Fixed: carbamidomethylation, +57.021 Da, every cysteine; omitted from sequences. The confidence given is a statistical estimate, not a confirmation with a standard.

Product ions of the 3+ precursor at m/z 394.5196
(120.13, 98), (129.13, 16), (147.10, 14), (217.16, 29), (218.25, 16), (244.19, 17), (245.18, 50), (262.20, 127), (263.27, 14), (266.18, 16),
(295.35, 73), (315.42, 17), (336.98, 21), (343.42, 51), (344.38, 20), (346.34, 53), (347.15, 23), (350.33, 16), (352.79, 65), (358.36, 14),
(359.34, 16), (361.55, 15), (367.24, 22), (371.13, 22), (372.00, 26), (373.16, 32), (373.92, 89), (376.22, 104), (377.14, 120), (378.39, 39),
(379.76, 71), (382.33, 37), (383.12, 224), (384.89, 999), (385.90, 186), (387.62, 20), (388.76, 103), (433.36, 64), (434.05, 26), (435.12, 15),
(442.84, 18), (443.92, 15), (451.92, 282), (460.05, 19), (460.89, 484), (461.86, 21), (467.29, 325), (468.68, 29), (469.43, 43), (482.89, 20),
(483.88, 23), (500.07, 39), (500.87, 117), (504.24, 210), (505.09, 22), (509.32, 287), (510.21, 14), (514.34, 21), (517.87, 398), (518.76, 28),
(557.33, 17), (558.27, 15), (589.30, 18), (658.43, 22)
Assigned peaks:
y3	346.34
y5^2	295.35
y6^2	352.79
y8^2	460.89
y9^2	517.87
b2	262.20
y8-H2O^2	451.92
b3-H2O	373.16
prec-H2O^3	388.76
F immonium	120.13
Shortlist:
- FNESDNEKAK, probability 0.99
Modifications: none; Chemical formula: C49H76N14O20; Calculated monoisotopic mass: 1180.5360 Da; Bonds covered: 5 of 9; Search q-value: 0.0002

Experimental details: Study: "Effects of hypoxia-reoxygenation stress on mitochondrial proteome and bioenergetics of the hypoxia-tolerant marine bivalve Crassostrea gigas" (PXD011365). Derived from Magallana gigas. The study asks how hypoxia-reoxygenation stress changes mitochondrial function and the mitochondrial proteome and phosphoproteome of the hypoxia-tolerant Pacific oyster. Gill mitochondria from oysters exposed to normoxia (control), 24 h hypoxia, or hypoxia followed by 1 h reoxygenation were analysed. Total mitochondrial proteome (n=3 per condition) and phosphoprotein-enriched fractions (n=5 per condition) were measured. Experimental condition: material: gill mitochondria; extract: phosphoprotein-enriched mitochondrial proteins. Enzymatic digestion was performed using trypsin. Low-resolution MS/MS; allow 0.5 m/z on fragment masses.